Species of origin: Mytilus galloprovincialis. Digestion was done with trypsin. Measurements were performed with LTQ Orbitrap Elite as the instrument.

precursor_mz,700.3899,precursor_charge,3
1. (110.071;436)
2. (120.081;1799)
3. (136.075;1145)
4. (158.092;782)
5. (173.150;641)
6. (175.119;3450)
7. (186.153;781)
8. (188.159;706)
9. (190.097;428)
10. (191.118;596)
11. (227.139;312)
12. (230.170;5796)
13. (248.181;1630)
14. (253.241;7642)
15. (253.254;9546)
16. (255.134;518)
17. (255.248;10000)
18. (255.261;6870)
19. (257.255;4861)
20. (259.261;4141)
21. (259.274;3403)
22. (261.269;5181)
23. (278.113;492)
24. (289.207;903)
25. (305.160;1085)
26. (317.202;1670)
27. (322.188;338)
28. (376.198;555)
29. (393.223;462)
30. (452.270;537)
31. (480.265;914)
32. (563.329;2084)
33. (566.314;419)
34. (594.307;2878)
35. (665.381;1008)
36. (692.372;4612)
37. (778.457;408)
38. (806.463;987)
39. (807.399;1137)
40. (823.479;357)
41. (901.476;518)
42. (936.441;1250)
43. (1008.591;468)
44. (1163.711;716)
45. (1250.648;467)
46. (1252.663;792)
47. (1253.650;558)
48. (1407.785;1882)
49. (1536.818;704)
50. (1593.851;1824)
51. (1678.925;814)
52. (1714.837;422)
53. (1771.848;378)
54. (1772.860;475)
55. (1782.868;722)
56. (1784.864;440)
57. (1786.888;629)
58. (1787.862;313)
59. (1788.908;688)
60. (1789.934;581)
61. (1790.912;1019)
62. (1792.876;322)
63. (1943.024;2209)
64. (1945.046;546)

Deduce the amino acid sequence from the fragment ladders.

Precursor record: m/z 700.3899 | charge 3+ | neutral mass 2098.148 Da.

y series, read from the C-terminus, starting from water plus a proton (19.018):
y1 175.119: +156.101 = R
y2 322.188: +147.069 = F
y3 393.223: +71.035 = A
y5 563.329: +170.106 = possibly A + V, or G + L/I
y6 692.372: +129.043 = E
y7 807.399: +115.027 = D
y8 936.441: +129.042 = E
From: last y ion; to: whole peptide (MH+); difference: 1162.71 = an unassigned stretch

Reading the b ions from the N-terminus, with a proton (1.007) as the start:
b1 317.202: +316.195 = S with the terminal +229.16
b2 480.265: +163.063 = Y
b3 594.307: +114.042 = N
b5 806.463: +212.156 = possibly L/I + V
b6 1163.711: +357.248 = K(+229.16)
b8 1407.785: +244.074 = possibly D + E, or M(+15.99) + P
b9 1536.818: +129.033 = E
b10 1593.851: +57.033 = G

b 1593.851 plus y 393.223 differs from the neutral mass plus two protons by 113.09 = L/I

From these steps alone: [TMT6plex]-SYN[212.156]K[TMT6plex]EDEGLAFR. L stands for leucine or isoleucine, which have the same mass.

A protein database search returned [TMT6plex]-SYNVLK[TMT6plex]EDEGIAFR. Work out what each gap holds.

212.156 = VL (calculated 212.152)
Total: 2098.146 Da calculated, 2098.148 Da from the precursor.

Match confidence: 0.99
Peak identities: imm F 120.081 | imm Y 136.075 | y1-17 158.092 | y1 175.119 | tag ion 230.170 | a1 289.207 | y2-17 305.160 | b1 317.202 | y2 322.188 | y3-17 376.198 | y3 393.223 | a2 452.270 | b2 480.265 | y5 563.329 | a3 566.314 | b3 594.307 | y6 692.372 | b5 806.463 | y7 807.399 | y8 936.441 | b6 1163.711 | b8 1407.785 | b9 1536.818 | b10 1593.851